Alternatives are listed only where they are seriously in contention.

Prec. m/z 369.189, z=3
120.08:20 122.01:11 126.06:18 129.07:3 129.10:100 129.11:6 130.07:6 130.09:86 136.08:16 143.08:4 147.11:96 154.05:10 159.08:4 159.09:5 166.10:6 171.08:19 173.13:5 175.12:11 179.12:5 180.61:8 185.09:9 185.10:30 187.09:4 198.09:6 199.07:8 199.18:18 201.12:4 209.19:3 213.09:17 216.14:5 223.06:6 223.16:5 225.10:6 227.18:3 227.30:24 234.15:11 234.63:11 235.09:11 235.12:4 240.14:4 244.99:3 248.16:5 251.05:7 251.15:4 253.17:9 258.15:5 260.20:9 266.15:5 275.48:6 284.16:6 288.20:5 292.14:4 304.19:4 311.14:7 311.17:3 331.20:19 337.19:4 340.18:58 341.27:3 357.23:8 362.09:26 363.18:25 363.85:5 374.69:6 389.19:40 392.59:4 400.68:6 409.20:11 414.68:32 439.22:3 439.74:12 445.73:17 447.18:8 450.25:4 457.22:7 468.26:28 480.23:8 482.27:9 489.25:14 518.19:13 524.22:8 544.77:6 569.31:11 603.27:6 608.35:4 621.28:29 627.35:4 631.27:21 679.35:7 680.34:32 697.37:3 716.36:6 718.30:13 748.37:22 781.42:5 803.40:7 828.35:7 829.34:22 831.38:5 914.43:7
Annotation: 147.11 y1, 260.20 y2, 409.20 y3, 524.22 y4, 621.28 y5, 311.14 y5(2+), 389.19 y6(2+), 445.73 y7(2+), 489.25 y8(2+), 697.37 b6, 480.23 b8(2+), 129.10 y1-18, 130.09 y1-17, 198.09 b2-18, 199.07 b2-17, 311.17 b3-18, 468.26 b4-17, 234.63 b4-17(2+), 679.35 b6-18, 680.34 b6-17, 340.18 b6-18(2+), 828.35 b7-18, 829.34 b7-17, 414.68 b7-18(2+), 363.18 precursor-18(3+), 173.13 SL-28 internal, 185.09 PD-28 internal, 201.12 SL internal, 213.09 PD internal, 357.23 SLR internal, 362.09 PDC[Methylthio] internal, 482.27 LRPD internal, 518.19 RPDC[Methylthio] internal
Ranking: {"QSLRPDC[Methylthio]IK": "very high"}
Modified residues: methylthio (MMTS) blocking on C7
Elemental formula: C45H80N14O14S2
Theoretical neutral mass: 1104.5420 Da
Share of listed intensity explained: 58%
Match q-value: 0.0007
Observed mass: 1104.545 Da

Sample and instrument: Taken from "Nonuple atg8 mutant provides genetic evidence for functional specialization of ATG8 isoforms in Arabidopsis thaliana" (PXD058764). Origin (species): Arabidopsis thaliana. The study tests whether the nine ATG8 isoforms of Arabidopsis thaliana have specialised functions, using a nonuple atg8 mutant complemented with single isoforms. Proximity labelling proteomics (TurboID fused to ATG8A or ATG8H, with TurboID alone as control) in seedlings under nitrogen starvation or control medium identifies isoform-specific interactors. Experimental condition: strain: Col-0; material: seedlings, 7-day-old; extract: streptavidin pull-down of biotinylated proteins, on-bead trypsin digest. Peptides were generated by digestion with trypsin. Acquired on Orbitrap Exploris 480 with HCD.